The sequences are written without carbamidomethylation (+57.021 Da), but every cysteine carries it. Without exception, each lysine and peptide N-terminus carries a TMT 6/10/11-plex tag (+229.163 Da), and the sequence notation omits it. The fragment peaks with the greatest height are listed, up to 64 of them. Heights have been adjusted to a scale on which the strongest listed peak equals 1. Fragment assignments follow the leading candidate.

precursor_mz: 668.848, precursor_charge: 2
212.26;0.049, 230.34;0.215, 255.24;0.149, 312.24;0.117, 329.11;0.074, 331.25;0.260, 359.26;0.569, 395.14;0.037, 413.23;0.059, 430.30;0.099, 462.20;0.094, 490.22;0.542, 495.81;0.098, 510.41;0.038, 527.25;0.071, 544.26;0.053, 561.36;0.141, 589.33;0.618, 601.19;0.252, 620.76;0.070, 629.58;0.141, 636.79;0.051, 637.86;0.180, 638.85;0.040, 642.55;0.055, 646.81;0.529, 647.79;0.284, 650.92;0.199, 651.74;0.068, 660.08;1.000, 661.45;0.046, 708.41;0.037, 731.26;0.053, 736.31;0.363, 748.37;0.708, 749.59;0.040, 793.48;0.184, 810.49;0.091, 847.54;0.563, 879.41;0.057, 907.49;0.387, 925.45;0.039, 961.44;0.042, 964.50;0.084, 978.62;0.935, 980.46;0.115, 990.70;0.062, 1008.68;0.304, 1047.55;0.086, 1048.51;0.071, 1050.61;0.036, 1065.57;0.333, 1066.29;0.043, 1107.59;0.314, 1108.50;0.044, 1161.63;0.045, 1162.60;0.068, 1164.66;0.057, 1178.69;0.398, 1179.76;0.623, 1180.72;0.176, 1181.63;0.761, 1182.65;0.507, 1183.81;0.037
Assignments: 660.08 = precursor-H2O²⁺, 978.62 = y9, 748.37 = y7, 589.33 = b3, 359.26 = b1, 847.54 = y8, 490.22 = b2, 907.49 = b6, 736.31 = b4, 1065.57 = b8, 1008.68 = b7, 331.25 = a1, 793.48 = b5, 255.24 = y2-NH3, 561.36 = a3, 312.24 = y3-NH3, 430.30 = y4, 462.20 = a2, 1047.55 = b8-H2O, 329.11 = y3, 527.25 = y5-NH3, 1162.60 = b9, 413.23 = y4-NH3, 879.41 = a6, 544.26 = y5, 961.44 = y9-NH3, 708.41 = a4
Proposed peptide: EMVFGNTGPR (99%)
Mods: only the fixed ones | Formula: C55[13C]4H94N15[15N]O17S | Monoisotopic mass: 1335.6808 Da | Explained intensity: 57% | Backbone bonds with an ion: 9 of 9 | Order not shown by the fragments: none

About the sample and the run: The sample was obtained from Paratrimastix pyriformis. Experimental condition: material: cells; tmt channels: differential centrifugation subcellular fractions (LOPIT). Proteolysis was carried out with trypsin. Spectra were recorded on Orbitrap Fusion using CID fragmentation. Low-resolution MS/MS; allow 0.5 m/z on fragment masses.